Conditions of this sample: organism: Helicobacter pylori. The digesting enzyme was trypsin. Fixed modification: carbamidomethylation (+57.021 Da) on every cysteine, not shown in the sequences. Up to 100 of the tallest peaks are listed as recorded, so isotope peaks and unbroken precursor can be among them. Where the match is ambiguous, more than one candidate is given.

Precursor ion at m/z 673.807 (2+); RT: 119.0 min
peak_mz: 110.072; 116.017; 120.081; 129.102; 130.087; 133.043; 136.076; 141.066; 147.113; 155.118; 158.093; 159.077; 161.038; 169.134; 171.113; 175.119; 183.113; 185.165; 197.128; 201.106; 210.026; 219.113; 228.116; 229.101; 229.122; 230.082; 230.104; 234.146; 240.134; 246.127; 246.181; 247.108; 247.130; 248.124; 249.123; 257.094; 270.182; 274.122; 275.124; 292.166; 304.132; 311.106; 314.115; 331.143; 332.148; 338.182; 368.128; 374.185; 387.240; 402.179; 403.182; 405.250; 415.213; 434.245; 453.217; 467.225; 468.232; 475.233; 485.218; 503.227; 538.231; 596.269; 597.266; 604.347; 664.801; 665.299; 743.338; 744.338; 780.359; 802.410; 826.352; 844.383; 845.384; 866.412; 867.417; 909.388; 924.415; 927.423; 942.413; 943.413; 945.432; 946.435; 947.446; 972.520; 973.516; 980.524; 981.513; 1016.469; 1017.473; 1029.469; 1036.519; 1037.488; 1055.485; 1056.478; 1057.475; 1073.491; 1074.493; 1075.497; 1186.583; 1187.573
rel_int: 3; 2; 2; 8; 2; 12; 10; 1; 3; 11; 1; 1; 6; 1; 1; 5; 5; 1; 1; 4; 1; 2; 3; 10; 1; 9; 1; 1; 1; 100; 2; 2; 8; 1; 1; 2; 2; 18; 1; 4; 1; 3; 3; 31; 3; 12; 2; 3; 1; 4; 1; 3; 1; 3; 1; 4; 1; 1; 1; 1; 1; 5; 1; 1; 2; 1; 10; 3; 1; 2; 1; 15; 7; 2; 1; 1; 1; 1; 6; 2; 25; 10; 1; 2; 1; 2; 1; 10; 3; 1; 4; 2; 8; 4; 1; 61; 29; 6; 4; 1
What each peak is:
175.119	y1 +R
338.182	y2 +Y
467.225	y3 +E
596.269	y4 +E
743.338	y5 +F
844.383	y6 +T
945.432	y7 +T
1016.469	y8 +A
1073.491	y9 +G
1186.583	y10 +L
274.122	b2 +CL
331.143	b3 +G
402.179	b4 +A
503.227	b5 +T
158.093	y1-NH3
927.423	y7-H2O
1055.485	y9-H2O
485.218	b5-H2O
133.043	a1
246.127	a2
374.185	a4
475.233	a5
664.801	p-H2O++
171.113	internal LG
249.123	internal TF
120.081	immonium F
136.076	immonium Y
247.130	a2 iso1
275.124	b2 iso1
332.148	b3 iso1
403.182	b4 iso1
468.232	y3 iso1
665.299	p-H2O++ iso1
744.338	y5 iso1
845.384	y6 iso1
946.435	y7 iso1
947.446	y7 iso2
1017.473	y8 iso1
1074.493	y9 iso1
1075.497	y9 iso2
Rank 1: CLGATTFEEYR (high)
Explained intensity: 75%
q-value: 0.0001
Precursor neutral mass: 1345.599 Da